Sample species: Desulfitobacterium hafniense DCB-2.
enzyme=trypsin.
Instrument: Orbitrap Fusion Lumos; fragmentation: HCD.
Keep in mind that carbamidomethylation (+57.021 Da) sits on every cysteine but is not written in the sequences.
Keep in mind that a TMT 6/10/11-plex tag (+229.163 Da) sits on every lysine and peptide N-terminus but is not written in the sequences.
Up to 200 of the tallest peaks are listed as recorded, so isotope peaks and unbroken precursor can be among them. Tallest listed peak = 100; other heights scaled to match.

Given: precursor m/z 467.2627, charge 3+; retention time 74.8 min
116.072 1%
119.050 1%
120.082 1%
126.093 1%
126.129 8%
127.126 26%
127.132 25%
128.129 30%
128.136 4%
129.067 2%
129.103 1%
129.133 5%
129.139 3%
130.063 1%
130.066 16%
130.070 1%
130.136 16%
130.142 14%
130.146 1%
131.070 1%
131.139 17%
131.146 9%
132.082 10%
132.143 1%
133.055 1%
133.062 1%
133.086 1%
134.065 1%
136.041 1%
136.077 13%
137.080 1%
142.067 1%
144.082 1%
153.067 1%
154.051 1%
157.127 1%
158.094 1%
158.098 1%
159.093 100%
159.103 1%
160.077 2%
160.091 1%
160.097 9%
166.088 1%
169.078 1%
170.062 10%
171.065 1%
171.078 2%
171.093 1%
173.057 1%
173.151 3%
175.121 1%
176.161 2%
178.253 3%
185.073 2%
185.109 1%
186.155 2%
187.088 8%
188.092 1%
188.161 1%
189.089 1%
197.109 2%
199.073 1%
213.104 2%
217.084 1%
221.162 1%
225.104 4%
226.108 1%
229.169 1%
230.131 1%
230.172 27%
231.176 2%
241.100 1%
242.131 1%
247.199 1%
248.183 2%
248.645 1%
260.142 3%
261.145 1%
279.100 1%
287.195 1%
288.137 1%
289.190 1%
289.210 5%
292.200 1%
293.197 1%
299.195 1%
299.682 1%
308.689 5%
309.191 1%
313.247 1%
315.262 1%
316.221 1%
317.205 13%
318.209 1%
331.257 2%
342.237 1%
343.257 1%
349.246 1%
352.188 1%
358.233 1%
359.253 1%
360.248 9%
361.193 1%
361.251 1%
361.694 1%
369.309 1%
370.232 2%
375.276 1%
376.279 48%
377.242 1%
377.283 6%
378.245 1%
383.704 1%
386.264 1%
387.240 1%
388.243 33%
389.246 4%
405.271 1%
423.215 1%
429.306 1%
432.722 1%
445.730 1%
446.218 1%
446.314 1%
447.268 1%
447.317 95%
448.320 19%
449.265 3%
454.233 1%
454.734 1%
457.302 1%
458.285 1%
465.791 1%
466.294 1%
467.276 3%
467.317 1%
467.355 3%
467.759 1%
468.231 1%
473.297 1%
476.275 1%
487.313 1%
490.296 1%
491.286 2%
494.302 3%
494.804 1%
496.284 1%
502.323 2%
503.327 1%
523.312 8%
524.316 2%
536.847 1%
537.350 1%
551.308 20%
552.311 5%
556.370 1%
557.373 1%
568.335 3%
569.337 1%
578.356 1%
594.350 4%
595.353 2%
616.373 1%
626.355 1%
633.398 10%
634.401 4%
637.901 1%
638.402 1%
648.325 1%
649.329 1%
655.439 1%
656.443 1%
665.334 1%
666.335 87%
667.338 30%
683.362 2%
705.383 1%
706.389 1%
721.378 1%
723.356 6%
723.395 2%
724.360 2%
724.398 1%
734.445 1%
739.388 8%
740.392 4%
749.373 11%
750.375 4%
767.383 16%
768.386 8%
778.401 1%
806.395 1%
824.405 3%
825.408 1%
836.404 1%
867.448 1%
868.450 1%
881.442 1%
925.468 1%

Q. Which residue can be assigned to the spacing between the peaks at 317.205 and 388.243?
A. Gap 71.038: alanine (A), residue mass 71.037.

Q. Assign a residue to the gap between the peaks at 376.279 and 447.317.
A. It works out to 71.038, which fits alanine (A) (residue mass 71.037).

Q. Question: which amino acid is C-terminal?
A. Residue: lysine (K).

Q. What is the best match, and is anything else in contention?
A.
1) SAYDTWAK 99%

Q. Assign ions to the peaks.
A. 126.129 -> tag reporter; 127.126 -> tag reporter; 127.132 -> tag reporter; 128.129 -> tag reporter; 128.136 -> tag reporter; 129.133 -> tag reporter; 129.139 -> tag reporter; 130.136 -> tag reporter; 130.142 -> tag reporter; 130.146 -> tag reporter; 131.139 -> tag reporter; 131.146 -> tag reporter; 132.143 -> tag reporter isotope; 136.077 -> Imm-Y; 137.080 -> Imm-Y isotope; 159.093 -> Imm-W; 189.089 -> int(DT-CO); 199.073 -> int(DT-H2O); 217.084 -> int(DT); 230.172 -> whole tag; 231.176 -> whole tag isotope; 260.142 -> int(TW-CO); 261.145 -> int(TW-CO) isotope; 279.100 -> int(YD); 288.137 -> int(TW); 289.210 -> a1+; 308.689 -> y3-NH3++; 309.191 -> y3-NH3++ isotope; 317.205 -> b1+; 318.209 -> b1+ isotope; 359.253 -> y1-NH3+; 360.248 -> a2+; 361.251 -> a2+ isotope; 370.232 -> b2-H2O+; 376.279 -> y1+; 377.283 -> y1+ isotope; 388.243 -> b2+; 389.246 -> b2+ isotope; 429.306 -> y2-H2O+; 447.317 -> y2+; 448.320 -> y2+ isotope; 523.312 -> a3+; 524.316 -> a3+ isotope; 551.308 -> b3+; 552.311 -> b3+ isotope; 616.373 -> y3-NH3+; 633.398 -> y3+; 634.401 -> y3+ isotope; 648.325 -> b4-H2O+; 649.329 -> b4-H2O+ isotope; 666.335 -> b4+; 667.338 -> b4+ isotope; 734.445 -> y4+; 739.388 -> a5+; 740.392 -> a5+ isotope; 749.373 -> b5-H2O+; 750.375 -> b5-H2O+ isotope; 767.383 -> b5+; 768.386 -> b5+ isotope

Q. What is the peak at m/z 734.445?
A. m/z: 734.445 | Ion: y4+ | Description: the last 4 residues (TWAK), charge 1+

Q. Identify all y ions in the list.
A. y1, y2, y3 and y4.

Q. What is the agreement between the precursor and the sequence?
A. Calc. m/z 467.2589, error +8.1 ppm.